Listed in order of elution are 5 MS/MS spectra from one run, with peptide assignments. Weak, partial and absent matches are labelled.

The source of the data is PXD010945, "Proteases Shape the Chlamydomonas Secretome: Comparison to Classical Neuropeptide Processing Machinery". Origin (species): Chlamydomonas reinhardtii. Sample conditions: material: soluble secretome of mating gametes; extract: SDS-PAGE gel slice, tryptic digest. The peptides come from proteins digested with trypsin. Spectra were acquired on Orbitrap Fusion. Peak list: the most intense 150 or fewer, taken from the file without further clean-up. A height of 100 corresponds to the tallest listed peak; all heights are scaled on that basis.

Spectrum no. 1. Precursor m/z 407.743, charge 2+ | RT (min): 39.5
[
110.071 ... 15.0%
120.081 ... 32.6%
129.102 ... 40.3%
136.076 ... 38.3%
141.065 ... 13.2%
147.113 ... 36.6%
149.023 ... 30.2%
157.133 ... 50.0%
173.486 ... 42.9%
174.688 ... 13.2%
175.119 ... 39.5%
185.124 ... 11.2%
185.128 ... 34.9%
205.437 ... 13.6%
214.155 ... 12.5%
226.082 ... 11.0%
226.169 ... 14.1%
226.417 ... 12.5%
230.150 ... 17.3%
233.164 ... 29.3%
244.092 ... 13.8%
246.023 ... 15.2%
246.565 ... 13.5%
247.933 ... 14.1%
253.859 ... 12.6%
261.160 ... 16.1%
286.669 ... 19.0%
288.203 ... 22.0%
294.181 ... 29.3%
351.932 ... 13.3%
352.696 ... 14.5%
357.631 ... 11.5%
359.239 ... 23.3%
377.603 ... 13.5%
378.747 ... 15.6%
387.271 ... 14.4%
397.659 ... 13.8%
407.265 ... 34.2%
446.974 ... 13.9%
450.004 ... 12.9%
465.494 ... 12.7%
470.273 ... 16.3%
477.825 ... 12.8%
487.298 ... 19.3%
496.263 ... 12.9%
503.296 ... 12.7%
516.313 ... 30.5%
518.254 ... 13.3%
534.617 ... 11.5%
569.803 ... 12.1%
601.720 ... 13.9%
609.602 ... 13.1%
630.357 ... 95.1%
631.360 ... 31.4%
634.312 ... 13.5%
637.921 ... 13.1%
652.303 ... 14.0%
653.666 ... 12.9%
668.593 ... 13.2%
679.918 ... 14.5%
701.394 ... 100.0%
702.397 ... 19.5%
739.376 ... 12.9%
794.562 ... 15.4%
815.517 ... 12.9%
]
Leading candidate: IANEVLR
Confidence in the match: 95%
Cleavages seen: 6 of 6
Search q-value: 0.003
Residues the ladder does not order: none
Peak assignments: 157.13: a2+, 175.12: y1+, 185.13: b2+, 288.20: y2+, 387.27: y3+, 516.31: y4+, 630.36: y5+, 631.36: y5+ 13C, 701.39: y6+, 702.40: y6+ 13C

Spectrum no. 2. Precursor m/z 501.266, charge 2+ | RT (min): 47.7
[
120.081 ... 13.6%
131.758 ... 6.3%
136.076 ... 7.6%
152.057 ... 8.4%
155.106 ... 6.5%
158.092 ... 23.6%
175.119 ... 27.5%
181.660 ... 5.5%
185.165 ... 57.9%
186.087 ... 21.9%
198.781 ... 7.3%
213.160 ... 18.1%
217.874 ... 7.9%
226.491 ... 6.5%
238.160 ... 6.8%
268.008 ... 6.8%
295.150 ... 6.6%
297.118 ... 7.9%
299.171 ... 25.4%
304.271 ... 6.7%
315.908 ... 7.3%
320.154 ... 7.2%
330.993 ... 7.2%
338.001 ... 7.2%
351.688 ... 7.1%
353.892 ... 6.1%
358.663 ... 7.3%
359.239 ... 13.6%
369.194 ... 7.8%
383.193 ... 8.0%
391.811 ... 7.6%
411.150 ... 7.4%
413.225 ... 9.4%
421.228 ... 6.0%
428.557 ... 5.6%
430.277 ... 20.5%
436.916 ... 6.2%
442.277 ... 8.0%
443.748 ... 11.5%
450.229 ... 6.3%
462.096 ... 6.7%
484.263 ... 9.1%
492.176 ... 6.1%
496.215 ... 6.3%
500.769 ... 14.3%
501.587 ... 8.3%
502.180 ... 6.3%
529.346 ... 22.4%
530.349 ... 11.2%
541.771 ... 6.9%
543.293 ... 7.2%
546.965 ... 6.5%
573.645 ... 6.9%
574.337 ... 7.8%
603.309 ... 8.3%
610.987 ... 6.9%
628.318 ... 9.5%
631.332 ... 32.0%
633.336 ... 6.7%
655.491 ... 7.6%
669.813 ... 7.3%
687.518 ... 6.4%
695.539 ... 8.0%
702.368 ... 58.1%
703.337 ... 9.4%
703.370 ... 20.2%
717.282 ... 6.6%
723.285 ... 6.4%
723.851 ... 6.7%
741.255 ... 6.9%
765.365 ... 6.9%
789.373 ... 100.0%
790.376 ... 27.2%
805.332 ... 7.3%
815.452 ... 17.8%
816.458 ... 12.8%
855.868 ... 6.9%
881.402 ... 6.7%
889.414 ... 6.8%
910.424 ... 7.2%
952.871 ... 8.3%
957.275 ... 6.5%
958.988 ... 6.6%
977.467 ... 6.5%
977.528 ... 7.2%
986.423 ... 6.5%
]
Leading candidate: LVGEEDLAR
Confidence in the match: 50%
Peak assignments: 158.09: y1-NH3+, 175.12: y1+, 185.17: a2+, 213.16: b2+, 359.24: y3+, 603.31: y5+, 789.37: y7+, 790.38: y7+ 13C
Another precursor seems to contribute: NALAFATHR, 2+, precursor 500.77. Ions: 186.09: b2+, 299.17: b3+, 413.23: y3+, 484.26: y4+, 631.33: y5+, 702.37: y6+, 815.45: y7+

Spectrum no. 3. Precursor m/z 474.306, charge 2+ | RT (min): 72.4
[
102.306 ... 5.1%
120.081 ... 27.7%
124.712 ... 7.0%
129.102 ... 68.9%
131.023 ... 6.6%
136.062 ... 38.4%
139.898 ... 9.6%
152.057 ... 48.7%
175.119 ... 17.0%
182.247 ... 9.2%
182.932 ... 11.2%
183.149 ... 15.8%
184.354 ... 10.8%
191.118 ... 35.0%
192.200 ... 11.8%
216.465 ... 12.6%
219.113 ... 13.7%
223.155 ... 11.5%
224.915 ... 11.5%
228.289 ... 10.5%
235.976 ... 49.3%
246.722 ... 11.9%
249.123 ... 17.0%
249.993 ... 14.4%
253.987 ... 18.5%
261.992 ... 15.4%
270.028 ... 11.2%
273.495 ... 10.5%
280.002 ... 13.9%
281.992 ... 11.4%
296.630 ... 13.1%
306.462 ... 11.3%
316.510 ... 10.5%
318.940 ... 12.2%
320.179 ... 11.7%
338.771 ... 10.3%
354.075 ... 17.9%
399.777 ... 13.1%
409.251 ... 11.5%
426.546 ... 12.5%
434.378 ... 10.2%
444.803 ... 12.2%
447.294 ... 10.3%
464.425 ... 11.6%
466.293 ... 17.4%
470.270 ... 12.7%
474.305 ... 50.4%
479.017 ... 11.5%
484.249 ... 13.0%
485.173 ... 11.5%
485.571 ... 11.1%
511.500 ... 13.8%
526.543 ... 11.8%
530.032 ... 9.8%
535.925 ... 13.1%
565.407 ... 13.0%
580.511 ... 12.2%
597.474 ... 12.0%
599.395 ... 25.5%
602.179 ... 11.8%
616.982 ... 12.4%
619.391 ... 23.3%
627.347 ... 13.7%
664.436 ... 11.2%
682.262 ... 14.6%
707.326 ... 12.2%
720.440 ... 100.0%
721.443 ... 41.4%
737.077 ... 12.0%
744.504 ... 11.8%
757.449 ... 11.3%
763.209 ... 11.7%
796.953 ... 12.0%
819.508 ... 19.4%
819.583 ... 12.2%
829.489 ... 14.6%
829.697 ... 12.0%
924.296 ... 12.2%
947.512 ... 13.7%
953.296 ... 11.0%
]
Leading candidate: KVTFLALR
Confidence in the match: 85%
Cleavages seen: 4 of 7
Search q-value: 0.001
Residues the ladder does not order: F4-L7
Peak assignments: 120.08: immonium F, 175.12: y1+, 474.31: precursor++, 619.39: y5+, 720.44: y6+, 721.44: y6+ 13C, 819.51: y7+

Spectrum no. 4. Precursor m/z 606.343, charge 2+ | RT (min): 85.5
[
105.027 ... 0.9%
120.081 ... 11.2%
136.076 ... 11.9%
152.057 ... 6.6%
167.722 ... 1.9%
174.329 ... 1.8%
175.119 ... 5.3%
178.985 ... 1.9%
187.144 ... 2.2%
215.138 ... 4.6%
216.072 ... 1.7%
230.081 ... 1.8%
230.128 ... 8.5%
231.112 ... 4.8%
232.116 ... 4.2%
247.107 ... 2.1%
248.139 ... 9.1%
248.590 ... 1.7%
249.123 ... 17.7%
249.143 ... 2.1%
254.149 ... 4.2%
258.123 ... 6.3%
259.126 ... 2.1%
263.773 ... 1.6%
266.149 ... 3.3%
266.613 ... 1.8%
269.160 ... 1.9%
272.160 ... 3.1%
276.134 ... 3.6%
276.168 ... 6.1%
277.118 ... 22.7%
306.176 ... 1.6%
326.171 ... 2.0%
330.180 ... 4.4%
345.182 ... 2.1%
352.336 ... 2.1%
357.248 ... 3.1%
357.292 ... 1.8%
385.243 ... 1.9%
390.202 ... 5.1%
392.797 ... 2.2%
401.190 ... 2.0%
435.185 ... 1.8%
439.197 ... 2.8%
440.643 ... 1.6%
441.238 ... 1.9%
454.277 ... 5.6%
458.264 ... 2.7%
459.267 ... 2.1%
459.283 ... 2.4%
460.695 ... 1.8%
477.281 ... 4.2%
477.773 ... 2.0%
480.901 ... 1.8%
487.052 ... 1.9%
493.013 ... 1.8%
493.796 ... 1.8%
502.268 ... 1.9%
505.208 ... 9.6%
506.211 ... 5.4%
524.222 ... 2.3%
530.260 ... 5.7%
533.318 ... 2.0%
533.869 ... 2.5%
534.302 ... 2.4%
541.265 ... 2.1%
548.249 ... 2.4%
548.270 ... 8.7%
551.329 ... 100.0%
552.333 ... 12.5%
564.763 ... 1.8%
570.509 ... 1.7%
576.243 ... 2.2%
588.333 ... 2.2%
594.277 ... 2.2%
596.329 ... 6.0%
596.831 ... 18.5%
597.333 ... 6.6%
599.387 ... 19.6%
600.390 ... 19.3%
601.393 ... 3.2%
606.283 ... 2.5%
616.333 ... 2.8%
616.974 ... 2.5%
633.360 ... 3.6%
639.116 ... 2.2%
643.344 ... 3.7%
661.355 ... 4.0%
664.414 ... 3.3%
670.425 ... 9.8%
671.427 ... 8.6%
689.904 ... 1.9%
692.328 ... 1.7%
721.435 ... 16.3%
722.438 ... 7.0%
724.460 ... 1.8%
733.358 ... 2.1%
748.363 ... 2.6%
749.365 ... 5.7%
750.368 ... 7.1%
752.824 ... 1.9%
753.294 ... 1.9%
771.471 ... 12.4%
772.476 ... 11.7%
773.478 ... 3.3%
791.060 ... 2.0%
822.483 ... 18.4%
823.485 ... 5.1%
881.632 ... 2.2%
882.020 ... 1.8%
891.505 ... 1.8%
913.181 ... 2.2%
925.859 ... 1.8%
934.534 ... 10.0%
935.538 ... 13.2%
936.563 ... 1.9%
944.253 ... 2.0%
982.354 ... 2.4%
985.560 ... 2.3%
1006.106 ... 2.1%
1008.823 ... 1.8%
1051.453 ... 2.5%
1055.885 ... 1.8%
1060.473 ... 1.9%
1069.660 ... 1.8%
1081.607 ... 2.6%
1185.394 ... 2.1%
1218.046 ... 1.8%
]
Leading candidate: no confident match
Part of the spectrum fits: QFYTAPTLLR, 2+, precursor 605.33. Ions: 175.12: y1+, 276.13: b2+, 439.20: b3+, 599.39: y5+, 670.43: y6+, 771.47: y7+, 934.53: y8+, 1081.61: y9+

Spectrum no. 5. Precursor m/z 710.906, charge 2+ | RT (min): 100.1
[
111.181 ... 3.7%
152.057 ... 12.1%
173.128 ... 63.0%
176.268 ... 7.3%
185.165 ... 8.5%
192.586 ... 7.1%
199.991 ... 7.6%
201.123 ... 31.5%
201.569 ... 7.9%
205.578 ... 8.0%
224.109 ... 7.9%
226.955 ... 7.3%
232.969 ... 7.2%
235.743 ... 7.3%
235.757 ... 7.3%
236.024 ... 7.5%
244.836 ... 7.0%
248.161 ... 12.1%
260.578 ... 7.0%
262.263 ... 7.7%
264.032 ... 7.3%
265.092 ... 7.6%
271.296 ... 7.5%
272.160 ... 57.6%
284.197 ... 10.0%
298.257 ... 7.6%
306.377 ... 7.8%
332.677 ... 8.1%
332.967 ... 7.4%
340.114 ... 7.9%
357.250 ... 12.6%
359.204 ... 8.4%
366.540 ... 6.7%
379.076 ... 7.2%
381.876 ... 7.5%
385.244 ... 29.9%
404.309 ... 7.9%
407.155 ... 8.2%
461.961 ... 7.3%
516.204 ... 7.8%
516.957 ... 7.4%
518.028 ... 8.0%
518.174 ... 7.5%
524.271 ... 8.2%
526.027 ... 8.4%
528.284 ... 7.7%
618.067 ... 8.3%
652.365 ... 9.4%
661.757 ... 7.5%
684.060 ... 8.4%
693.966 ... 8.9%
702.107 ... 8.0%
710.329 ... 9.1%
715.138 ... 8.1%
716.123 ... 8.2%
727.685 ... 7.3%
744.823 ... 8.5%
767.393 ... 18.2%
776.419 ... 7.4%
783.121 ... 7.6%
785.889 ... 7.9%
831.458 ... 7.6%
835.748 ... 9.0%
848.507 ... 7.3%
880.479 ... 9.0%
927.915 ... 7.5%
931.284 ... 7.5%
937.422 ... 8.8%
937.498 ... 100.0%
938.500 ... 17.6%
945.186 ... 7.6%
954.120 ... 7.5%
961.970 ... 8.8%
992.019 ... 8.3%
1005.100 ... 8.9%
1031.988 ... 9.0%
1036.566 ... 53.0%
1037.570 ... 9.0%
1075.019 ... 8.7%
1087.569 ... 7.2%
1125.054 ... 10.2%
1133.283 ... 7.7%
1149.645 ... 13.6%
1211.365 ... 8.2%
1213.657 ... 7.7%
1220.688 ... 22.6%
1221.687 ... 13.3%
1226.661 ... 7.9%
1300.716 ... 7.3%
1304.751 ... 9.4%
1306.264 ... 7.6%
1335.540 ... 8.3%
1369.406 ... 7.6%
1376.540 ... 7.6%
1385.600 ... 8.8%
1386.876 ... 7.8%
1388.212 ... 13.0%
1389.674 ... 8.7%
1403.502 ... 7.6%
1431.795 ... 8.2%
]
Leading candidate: not identified